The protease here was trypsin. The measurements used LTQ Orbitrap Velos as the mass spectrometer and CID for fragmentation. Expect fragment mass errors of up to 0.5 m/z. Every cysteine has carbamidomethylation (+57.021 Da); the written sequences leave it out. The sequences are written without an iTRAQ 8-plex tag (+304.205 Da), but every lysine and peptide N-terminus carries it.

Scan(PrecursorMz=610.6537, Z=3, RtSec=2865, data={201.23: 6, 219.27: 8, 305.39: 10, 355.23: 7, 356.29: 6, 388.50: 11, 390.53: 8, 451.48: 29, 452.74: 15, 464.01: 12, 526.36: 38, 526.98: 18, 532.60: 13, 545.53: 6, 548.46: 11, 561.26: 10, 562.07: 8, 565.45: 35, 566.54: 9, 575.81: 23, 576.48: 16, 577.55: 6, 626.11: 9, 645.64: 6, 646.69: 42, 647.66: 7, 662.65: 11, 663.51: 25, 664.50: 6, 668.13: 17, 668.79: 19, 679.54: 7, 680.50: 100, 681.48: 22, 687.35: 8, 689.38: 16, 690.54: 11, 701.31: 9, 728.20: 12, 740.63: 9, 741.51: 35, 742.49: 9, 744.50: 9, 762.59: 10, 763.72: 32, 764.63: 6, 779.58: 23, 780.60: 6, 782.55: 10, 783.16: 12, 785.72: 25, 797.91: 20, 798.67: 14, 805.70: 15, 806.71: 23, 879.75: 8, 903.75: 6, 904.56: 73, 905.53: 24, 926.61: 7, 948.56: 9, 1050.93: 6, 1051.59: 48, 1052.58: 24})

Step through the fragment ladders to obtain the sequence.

At charge 3+, a precursor m/z of 610.6537 gives a neutral mass of 1828.939 Da.

With water plus a proton (19.018) as the starting point, the y ladder from the C-terminus reads:
y1 451.48: +432.46 = K(+304.21)
y2 565.45: +113.97 = N
y3 680.50: +115.05 = D
y4 779.58: +99.08 = V
y5 926.61: +147.03 = F
From the last y ion to the whole peptide (MH+): 903.34 = a stretch of undetermined residues

b ladder, read from the N-terminal end, beginning with a proton (1.007):
b? 741.51: +740.50 = a stretch of undetermined residues
b? 904.56: +163.05 = Y
b? 1051.59: +147.03 = F

Putting the steps together: <gap 740.50>YFVDNK. This is not a full sequence.

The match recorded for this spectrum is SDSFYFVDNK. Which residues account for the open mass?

- [iTRAQ8plex]-SDSF: calculated 740.365, observed 740.50
The peptide's calculated mass is 1828.946 Da.

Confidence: 0.99
Peak identities:
- y1 +K, 451.48
- y2 +N, 565.45
- y3 +D, 680.50
- y4 +V, 779.58
- y4++, 390.53
- y5 +F, 926.61
- y5++, 464.01
- y6++ +Y, 545.53
- y8++ +SF, 662.65
- b4, 741.51
- b5 +Y, 904.56
- b5++, 452.74
- b6 +F, 1051.59
- b6++, 526.36
- b7++ +V, 575.81
- y2-NH3, 548.46
- y3-NH3, 663.51
- y4-NH3, 762.59
- y2 isotope, 566.54
- y3-NH3 isotope, 664.50
- y3 isotope, 681.48
- b4 isotope, 742.49
- y4 isotope, 780.60
- b5 isotope, 905.53
- b6 isotope, 1052.58